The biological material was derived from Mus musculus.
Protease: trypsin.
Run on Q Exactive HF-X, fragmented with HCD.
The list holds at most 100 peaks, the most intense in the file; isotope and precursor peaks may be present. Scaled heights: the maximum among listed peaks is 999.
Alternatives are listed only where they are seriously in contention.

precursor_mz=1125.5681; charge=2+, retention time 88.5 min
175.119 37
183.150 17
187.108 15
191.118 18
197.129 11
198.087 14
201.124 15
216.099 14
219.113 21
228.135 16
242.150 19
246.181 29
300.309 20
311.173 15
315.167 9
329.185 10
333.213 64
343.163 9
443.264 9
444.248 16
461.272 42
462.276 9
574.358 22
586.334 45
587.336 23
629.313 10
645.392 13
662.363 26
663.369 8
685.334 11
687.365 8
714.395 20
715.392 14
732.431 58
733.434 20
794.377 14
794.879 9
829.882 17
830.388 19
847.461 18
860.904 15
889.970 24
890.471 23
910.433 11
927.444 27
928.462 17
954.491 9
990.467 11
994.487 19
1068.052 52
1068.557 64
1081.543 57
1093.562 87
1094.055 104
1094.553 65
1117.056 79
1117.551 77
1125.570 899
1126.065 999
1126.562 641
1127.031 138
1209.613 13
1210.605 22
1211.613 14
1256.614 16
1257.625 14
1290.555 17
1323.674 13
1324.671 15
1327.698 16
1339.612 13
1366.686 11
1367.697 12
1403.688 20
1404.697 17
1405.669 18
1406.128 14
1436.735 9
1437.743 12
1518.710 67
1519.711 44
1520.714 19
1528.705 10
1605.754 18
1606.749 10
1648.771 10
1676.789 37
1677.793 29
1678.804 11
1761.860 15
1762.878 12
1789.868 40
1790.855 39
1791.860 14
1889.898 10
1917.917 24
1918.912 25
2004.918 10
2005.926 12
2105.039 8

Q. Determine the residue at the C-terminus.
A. K, lysine.

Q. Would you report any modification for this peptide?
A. No, there is none to report.

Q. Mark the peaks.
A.
a2 187.108
internal QS-H2O 198.087
internal QS 216.099
internal VQ 228.135
internal LQ 242.150
y2 246.181
internal LQS-H2O 311.173
a3 315.167
internal LQS 329.185
y3 333.213
b3 343.163
y4-H2O 443.264
y4-NH3 444.248
y4 461.272
y4 isotope 462.276
y5 574.358
y6 645.392
b6 685.334
y7 732.431
y7 isotope 733.434
b14-H2O++ 794.377
b14-H2O++ isotope 794.879
b15-H2O++ 829.882
b15-NH3++ 830.388
y8 847.461
y16++ 889.970
y16++ isotope 890.471
b8-NH3 910.433
b8 927.444
y17++ 954.491
y19++ 1068.052
y19++ isotope 1068.557
y10 1081.543
parent-NH3++ 1117.056
parent-NH3++ isotope 1117.551
parent++ 1125.570
parent++ isotope 1126.065
parent++ 2nd isotope 1126.562
y11 1210.605
y11 isotope 1211.613
b11 1256.614
b11 isotope 1257.625
y12 1323.674
y12 isotope 1324.671
b12 1403.688
b12 isotope 1404.697
b13 1518.710
b13 isotope 1519.711
b13 2nd isotope 1520.714
b14 1605.754
b14 isotope 1606.749
b15 1676.789
b15 isotope 1677.793
b15 2nd isotope 1678.804
a16 1761.860
a16 isotope 1762.878
b16 1789.868
b17 1917.917
b17 isotope 1918.912

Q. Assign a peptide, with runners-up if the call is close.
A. DVQEGRELLESFDSALQSVK
Confidence in the match: 0.99

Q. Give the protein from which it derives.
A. E3 SUMO-protein ligase RanBP2 (Ranbp2, Q9ERU9), residues 251 to 270.

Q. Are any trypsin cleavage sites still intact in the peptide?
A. The number of missed sites is 1: after R6.